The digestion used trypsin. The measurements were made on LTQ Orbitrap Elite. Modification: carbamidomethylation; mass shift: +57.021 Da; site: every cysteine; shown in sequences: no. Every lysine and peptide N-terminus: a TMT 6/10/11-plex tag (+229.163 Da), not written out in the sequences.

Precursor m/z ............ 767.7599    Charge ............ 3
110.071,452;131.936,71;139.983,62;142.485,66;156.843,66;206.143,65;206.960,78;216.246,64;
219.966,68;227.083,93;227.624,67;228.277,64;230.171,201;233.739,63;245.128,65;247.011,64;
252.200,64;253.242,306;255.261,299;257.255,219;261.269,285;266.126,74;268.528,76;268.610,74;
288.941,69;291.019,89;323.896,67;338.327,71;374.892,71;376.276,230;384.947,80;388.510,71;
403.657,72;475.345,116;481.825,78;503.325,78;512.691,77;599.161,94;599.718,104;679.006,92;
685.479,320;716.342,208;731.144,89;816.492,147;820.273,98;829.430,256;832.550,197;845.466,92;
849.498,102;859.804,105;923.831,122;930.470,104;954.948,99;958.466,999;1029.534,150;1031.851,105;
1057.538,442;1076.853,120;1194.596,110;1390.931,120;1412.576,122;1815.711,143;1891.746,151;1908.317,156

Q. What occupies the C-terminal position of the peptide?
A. Lysine (K)

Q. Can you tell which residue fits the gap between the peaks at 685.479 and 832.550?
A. Difference 147.071, in line with phenylalanine (F) (residue mass 147.068).

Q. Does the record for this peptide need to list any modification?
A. No, none.

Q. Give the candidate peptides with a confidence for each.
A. QDDAGLEVHQFFPLVK
Est. probability: 99%

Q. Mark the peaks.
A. 376.276 (y1); 475.345 (y2); 685.479 (y4); 832.550 (y5); 716.342 (b5); 829.430 (b6); 958.466 (b7); 1057.538 (b8); 1194.596 (b9); 930.470 (a7); 110.071 (imm. H); 230.171 (tag ion)

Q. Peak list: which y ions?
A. y1, y2, y4 and y5.

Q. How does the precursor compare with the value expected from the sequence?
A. The calculated m/z equals 767.7596; accordingly, the error equals +0.4 ppm.

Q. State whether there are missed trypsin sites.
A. No missed cleavages.